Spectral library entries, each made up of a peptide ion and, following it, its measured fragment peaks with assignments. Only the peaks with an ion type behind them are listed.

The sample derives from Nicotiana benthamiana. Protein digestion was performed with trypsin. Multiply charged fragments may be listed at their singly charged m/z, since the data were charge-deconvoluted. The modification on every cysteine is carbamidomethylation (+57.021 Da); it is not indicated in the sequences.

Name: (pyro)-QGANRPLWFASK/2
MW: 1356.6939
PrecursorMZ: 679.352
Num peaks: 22
120.0806 7 imm F
129.1021 5 y1-H2O
130.0861 2 y1-NH3
147.1126 6 y1
159.0915 3 imm W
216.1340 3 y2-H2O
234.1446 10 y2
305.1817 6 y3
452.2500 4 y4
510.2415 3 b5
638.3291 2 y5
720.3780 6 b7
848.4661 2 y7
878.4601 4 a8
906.4566 15 b8
1025.5299 4 a9
1053.5245 10 b9
1096.5674 5 a10
1124.5612 12 b10
1183.6014 2 a11
1211.5936 6 b11
1357.6987 100 p
Estimated confidence: 0.99

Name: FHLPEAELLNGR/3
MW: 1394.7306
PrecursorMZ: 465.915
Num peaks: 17
102.0547 54 imm E
120.0806 31 imm F
175.1188 19 y1
232.1402 64 y2
285.1354 42 b2
329.1569 9 y3-NH3
346.1831 37 y3
398.2182 97 b3
427.1828 12 PEAE internal
459.2672 59 y4
572.3501 28 y5
624.3127 43 b5
667.3553 8 a6
695.3499 43 b6
796.3974 11 a7
824.3926 100 b7
937.4767 22 b8
Estimated confidence: 0.90